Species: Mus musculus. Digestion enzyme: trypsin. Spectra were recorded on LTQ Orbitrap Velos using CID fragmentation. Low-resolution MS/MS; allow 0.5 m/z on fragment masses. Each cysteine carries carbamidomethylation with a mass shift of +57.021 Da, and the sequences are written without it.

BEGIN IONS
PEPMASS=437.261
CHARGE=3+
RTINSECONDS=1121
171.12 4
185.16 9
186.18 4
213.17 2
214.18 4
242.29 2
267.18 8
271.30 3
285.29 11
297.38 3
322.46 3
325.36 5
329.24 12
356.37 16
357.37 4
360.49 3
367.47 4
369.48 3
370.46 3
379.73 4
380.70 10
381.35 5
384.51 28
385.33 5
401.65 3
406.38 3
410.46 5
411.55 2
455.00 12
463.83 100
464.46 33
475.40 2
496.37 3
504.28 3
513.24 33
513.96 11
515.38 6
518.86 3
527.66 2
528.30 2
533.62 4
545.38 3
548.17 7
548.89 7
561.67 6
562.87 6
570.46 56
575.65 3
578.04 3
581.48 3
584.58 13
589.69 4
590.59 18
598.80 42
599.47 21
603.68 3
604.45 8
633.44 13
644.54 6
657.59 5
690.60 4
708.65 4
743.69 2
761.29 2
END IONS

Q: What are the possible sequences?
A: LGNVAPTPAK[+8.0142]PAR[+10.0083]
Certainty: high

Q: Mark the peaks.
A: y1 = 185.16, y6 = 657.59, y6++ = 329.24, y9++ = 463.83, y10++ = 513.24, y11++ = 570.46, y11+++ = 380.70, y12++ = 598.80, b2 = 171.12, b3 = 285.29, b4 = 384.51, b3-H2O = 267.18, a4 = 356.37, b4 iso1 = 385.33

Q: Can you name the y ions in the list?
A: y1, y6, y9, y10, y11 and y12.

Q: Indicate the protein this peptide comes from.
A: Treacle protein (Tcof1, O08784), residues 242 to 254.